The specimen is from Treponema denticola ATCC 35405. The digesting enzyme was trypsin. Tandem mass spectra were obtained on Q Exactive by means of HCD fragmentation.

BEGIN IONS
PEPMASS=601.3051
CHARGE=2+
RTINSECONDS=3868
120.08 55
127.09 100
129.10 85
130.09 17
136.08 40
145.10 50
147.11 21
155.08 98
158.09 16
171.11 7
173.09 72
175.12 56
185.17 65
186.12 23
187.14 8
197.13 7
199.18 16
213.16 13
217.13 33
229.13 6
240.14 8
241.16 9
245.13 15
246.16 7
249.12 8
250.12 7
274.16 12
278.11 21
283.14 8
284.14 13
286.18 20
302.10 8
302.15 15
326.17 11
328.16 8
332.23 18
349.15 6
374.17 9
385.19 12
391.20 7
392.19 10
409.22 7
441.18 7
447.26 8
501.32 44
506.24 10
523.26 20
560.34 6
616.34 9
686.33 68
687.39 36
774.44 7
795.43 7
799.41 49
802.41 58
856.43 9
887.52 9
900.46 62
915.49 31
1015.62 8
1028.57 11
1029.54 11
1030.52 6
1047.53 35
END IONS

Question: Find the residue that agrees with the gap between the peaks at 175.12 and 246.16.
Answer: Gap 71.04: alanine (A), residue mass 71.04.

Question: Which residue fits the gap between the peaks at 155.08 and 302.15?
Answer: Difference 147.07, in line with phenylalanine (F) (residue mass 147.07).

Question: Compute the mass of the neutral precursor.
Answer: Neutral mass: 1200.596 Da; formula: (m/z − 1.00728) × 2.

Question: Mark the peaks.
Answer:
y1: 175.12
y2: 246.16
y3: 409.22
y4: 523.26
y5: 686.33
y6: 799.41
y7: 900.46
y8: 1047.53
b2: 155.08
b3: 302.15
y1-NH3: 158.09
y2-NH3: 229.13
y3-NH3: 392.19
y4-NH3: 506.24
b3-H2O: 284.14
b4-H2O: 385.19
a2: 127.09
a3: 274.16
internal PF-CO: 217.13
internal PF: 245.13
internal FT: 249.12
internal YN-CO: 250.12
internal YN: 278.11
internal NYA: 349.15
internal LYN: 391.20
internal YNY: 441.18
F immonium: 120.08
Y immonium: 136.08

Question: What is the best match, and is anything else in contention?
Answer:
1. GPFTLYNYAR - near certain, 99%
Likely co-fragmented peptide: VIGSGPFEKLDVLDGKK (3+), giving y1 147.11, b2 213.16, y3 332.23, y4 447.26, y5 560.34, y7 774.44, y8 887.52, b9 915.49, y9 1015.62, b10 1028.57